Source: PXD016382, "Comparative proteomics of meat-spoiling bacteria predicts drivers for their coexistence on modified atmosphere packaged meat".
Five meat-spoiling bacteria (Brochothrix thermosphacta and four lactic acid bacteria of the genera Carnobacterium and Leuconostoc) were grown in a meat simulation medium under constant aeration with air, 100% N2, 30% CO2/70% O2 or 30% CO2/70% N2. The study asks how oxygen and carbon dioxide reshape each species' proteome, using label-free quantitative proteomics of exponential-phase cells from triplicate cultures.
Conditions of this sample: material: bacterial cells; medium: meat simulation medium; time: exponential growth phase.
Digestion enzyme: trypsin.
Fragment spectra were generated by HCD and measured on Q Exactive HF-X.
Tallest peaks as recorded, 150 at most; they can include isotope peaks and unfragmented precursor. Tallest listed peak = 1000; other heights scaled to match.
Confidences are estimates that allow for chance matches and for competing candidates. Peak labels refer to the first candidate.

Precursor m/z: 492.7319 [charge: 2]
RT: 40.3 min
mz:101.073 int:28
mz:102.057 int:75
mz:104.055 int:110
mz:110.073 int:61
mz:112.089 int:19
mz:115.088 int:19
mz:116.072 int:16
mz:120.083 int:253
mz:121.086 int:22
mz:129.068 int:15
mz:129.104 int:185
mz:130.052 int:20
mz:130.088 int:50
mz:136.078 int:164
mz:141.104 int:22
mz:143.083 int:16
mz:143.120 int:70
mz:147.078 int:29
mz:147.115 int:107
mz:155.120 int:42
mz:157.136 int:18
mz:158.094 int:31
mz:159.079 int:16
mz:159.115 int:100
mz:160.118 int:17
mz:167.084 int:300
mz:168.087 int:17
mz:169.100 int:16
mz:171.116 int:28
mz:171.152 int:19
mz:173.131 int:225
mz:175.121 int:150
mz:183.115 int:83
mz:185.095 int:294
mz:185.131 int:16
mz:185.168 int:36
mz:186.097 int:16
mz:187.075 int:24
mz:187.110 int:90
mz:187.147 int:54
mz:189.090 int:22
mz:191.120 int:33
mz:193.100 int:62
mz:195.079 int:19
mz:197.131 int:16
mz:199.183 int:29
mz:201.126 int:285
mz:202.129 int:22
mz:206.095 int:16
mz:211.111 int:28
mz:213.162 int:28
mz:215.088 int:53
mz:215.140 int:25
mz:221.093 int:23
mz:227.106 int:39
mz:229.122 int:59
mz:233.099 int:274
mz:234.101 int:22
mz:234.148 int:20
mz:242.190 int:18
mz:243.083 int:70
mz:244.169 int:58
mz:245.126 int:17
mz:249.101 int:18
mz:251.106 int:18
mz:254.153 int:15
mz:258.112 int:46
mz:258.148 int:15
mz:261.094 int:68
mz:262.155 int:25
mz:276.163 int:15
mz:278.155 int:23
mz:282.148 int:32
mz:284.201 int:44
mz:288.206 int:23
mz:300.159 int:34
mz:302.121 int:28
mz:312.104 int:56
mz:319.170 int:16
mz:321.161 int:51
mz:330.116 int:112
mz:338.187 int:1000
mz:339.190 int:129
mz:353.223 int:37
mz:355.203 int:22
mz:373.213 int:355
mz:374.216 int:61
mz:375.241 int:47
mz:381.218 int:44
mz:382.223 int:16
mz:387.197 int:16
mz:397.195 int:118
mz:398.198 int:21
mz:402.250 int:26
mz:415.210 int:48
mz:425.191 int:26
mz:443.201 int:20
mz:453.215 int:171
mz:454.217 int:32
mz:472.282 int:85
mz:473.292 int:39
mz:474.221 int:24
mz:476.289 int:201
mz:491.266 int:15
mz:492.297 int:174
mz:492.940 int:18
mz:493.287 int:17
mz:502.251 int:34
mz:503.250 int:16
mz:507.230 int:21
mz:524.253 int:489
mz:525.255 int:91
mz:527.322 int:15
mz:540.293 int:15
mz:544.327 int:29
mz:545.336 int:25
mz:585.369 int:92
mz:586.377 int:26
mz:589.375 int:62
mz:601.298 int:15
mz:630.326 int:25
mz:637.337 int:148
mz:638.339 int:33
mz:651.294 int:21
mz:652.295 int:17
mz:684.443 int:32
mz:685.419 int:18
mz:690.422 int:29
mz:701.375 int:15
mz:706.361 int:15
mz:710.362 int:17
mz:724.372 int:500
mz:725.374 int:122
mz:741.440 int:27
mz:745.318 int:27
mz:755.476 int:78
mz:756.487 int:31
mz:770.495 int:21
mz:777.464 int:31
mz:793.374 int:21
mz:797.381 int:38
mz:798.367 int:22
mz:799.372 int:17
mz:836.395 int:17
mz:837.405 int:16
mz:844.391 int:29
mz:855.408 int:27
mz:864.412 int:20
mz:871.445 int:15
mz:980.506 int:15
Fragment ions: y1 +R at 175.121; y2 +Y at 338.187; y3 +D at 453.215; y4 +A at 524.253; y5 +L at 637.337; y5 2+ at 319.170; y6 +S at 724.372; y7 +M at 855.408; b2 +EM at 261.094; y1-NH3 at 158.094; y2-NH3 at 321.161; y4-NH3 at 507.230; y6-H2O at 706.361; b2-H2O at 243.083; b3-H2O at 330.116; b4-H2O at 443.201; a1 at 102.057; a2 at 233.099; int LA-CO at 157.136; int AD-CO at 159.079; int SL-CO at 173.131; int SL-H2O at 183.115; int LA at 185.131; int AD at 187.075; int SL at 201.126; int LAD at 300.159; immonium M at 104.055; immonium R-NH3 at 112.089; immonium Y at 136.078; int SL 13C at 202.129; a2 13C at 234.101; y2 13C at 339.190; y3 13C at 454.217; y4 13C at 525.255; y5 13C at 638.339; y6 13C at 725.374
Best candidate: EMSLADYR
Match probability: 99%
Also possible: -
PTMs: none | Formula: C41H65N11O15S | Calculated mass: 983.4382 Da | Mass error: +11.2 ppm | Matched intensity: 47% | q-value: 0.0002 | From protein: Isoleucine--tRNA ligase (ileS, A0AAW9KAK8) | Location: 114-121 | Taxon: Carnobacterium maltaromaticum | Observed mass: 983.449 Da | Order not shown by the fragments: none
Probable second peptide in the scan: IKDAAMASTITLSR (3+, m/z 493.28): b2 at 242.190; y2 at 262.155; y3 at 375.241; y4 at 476.289; y5 at 589.375; y6 at 690.422; b7 at 701.375